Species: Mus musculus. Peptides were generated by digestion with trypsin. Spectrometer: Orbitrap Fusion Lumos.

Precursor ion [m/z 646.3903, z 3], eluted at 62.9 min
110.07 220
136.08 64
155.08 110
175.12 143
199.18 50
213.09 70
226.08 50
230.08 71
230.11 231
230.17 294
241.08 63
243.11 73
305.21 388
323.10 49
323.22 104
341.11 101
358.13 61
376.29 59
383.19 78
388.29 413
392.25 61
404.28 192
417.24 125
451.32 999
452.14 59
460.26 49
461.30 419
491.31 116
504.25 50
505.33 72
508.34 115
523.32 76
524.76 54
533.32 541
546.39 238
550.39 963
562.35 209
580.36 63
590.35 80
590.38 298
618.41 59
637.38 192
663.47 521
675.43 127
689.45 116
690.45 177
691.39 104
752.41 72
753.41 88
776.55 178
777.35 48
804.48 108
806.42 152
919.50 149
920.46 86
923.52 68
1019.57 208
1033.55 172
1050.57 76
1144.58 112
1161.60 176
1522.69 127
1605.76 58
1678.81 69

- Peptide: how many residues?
  Peptide length = 11 residues.

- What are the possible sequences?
    IK[+304.2071]EEDNQLIVK[+304.2071]	confident, 99%

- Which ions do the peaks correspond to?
  whole tag (305.21), int. DNQ (358.13), y1 (451.32), b5++ (460.26), b2 (546.39), y2 (550.39), y3 (663.47), b3 (675.43), int. K[+304.2071]EE (691.39), y4 (776.55), b4 (804.48), int. K[+304.2071]EED (806.42), b5 (919.50), b6 (1033.55), b7-NH3 (1144.58), b7 (1161.60)

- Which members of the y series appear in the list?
  y1, y2, y3 and y4.

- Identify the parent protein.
  CD82 antigen (Cd82, P40237), residues 179 to 189.

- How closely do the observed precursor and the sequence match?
  The deviation from the calculated m/z of 646.3903 is 0.0 ppm.

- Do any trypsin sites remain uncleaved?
  1 missed: after K2.